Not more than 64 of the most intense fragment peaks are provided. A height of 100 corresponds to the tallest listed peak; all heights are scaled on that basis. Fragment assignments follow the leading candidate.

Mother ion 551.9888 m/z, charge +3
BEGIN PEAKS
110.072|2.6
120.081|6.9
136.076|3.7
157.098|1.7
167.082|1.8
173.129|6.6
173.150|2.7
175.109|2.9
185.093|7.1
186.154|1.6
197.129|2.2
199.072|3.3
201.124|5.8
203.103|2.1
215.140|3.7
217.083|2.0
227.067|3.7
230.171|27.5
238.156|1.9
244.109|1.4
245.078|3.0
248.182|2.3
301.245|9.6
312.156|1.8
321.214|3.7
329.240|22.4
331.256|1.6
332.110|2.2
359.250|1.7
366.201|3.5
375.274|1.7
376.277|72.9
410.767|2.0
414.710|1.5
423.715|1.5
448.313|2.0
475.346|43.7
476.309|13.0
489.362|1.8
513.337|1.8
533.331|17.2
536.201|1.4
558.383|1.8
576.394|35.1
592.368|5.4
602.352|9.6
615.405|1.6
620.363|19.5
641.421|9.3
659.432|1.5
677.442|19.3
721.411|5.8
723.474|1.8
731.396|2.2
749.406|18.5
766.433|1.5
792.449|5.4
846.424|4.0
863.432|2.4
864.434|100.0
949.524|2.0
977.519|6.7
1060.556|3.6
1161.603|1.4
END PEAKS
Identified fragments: {"376.277": "y1 +K[+229.1629]", "475.346": "y2 +V", "576.394": "y3 +T", "677.442": "y4 +T", "329.240": "b1 +[+229.1629]-V", "476.309": "b2 +F", "533.331": "b3 +G", "620.363": "b4 +S", "749.406": "b5 +Q[+0.9840]", "864.434": "b6 +N[+0.9840]", "977.519": "b7 +L", "359.250": "y1-NH3", "558.383": "y3-H2O", "659.432": "y4-H2O", "602.352": "b4-H2O", "731.396": "b5-H2O", "846.424": "b6-H2O", "1060.556": "b8-H2O", "1161.603": "b9-H2O", "301.245": "a1", "448.313": "a2", "592.368": "a4", "721.411": "a5", "949.524": "a7", "173.129": "int. TV-CO", "175.109": "int. TT-CO", "185.093": "int. TT-H2O", "197.129": "int. LT-H2O", "199.072": "int. SQ[+0.9840]-H2O", "201.124": "int. TV", "203.103": "int. TT", "215.140": "int. LT", "217.083": "int. SQ[+0.9840]", "245.078": "int. Q[+0.9840]N[+0.9840]", "332.110": "int. SQ[+0.9840]N[+0.9840]", "120.081": "imm. F", "230.171": "intact tag"}
Proposed sequence: [+229.1629]-VFGSQ[+0.9840]N[+0.9840]LTTVK[+229.1629]
Certainty: 99%
Other possibilities: nothing close
Mods: a TMT 6/10/11-plex tag on the N-terminus, deamidation on Q5, deamidation on N6 and a TMT 6/10/11-plex tag on K11
Molecular formula: C69[13C]8H126N14[15N]2O23
Precursor error: +3.3 ppm
Matched intensity: 88%
Bonds covered: 10 of 10
Protein: Hypoxia up-regulated protein 1 (Hyou1, Q9JKR6)
Location: 510-520
Protein's organism: Mus musculus
Precursor neutral mass: 1652.945 Da
Order not shown by the fragments: none

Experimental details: Sample from Mus musculus. Experimental condition: strain: C57BL/6J; material: pancreatic islets.